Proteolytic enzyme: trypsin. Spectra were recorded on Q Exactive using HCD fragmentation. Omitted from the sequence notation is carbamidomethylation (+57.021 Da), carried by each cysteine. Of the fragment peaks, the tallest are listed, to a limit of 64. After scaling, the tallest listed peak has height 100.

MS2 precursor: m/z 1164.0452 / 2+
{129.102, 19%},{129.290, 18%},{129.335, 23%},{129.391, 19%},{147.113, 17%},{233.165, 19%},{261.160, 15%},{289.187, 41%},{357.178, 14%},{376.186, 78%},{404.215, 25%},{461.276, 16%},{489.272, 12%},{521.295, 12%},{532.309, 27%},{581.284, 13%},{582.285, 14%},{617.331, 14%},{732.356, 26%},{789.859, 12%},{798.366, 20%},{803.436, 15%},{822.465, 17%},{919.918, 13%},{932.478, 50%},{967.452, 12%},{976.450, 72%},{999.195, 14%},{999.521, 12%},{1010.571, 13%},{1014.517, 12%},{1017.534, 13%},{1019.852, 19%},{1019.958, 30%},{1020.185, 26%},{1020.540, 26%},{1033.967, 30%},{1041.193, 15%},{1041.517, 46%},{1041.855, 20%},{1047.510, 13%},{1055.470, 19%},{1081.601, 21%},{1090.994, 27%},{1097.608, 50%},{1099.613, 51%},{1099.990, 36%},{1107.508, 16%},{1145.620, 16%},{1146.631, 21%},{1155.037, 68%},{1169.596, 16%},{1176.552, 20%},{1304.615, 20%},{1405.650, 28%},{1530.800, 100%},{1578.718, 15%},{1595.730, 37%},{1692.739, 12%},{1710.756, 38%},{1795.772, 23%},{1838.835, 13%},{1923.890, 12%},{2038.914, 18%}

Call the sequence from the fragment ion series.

Precursor m/z = 1164.0452, charge = 2+, neutral mass = 2326.076 Da.

Starting from water plus a proton (19.018), the y series reads from the C-terminus:
y1 147.113: +128.095 = K
y3 289.187: +142.074 = a gap consistent with A + A
y4 404.215: +115.028 = D
y5 532.309: +128.094 = K
y7 803.436: +271.127 = a gap that could be D + R
y8 932.478: +129.042 = E
y9 1047.510: +115.032 = D
y10 1176.552: +129.042 = E
y11 1304.615: +128.063 = Q
y12 1405.650: +101.035 = T
y13 1595.730: +190.080 = W(+3.99)
y14 1710.756: +115.026 = D
From the last y ion up to MH+: 616.33 = residues left unassigned

Series: b; read from: N-terminus; start: a proton (1.007):
b2 261.160: +260.153 = a gap that could be F + L/I
b3 376.186: +115.026 = D
b4 489.272: +113.086 = L/I
b5 617.331: +128.059 = Q
b6 732.356: +115.025 = D
b 1795.772: +1063.416 = residues left unassigned
b 2038.914: +243.142 = a gap that could be R + S
(MH+ - H2O) less the final b ion: 270.16 = a gap that could be N + R

Putting the steps together: [260.153 Da]DLQDW(+3.99)TQEDE[271.127 Da]KD[142.074 Da]K. This is not a full sequence. Leu and Ile weigh the same, so both are written L.

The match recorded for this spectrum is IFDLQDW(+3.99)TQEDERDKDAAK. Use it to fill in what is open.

IF accounts for the 260.153 gap (calc. 260.152).
RD accounts for the 271.127 gap (calc. 271.128).
AA accounts for the 142.074 gap (calc. 142.074).
Its calculated mass is 2326.071 Da, and the precursor gives 2326.076.

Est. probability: 90%
Interpreted peaks: 129.102 = y1-18, 147.113 = y1, 233.165 = a2, 261.160 = b2, 289.187 = y3, 357.178 = int. DLQ, 376.186 = b3, 404.215 = y4, 461.276 = a4, 489.272 = b4, 532.309 = y5, 617.331 = b5, 732.356 = b6, 789.859 = y13-17^2, 798.366 = y13^2, 803.436 = y7, 919.918 = y15^2, 932.478 = y8, 967.452 = y16-18^2, 976.450 = y16^2, 1019.958 = b16^2, 1033.967 = y17^2, 1047.510 = y9, 1055.470 = b17^2, 1090.994 = b18^2, 1107.508 = y18^2, 1155.037 = parent-18^2, 1176.552 = y10, 1304.615 = y11, 1405.650 = y12, 1578.718 = y13-17, 1595.730 = y13, 1692.739 = y14-18, 1710.756 = y14, 1795.772 = b14, 1838.835 = y15, 1923.890 = b15, 2038.914 = b16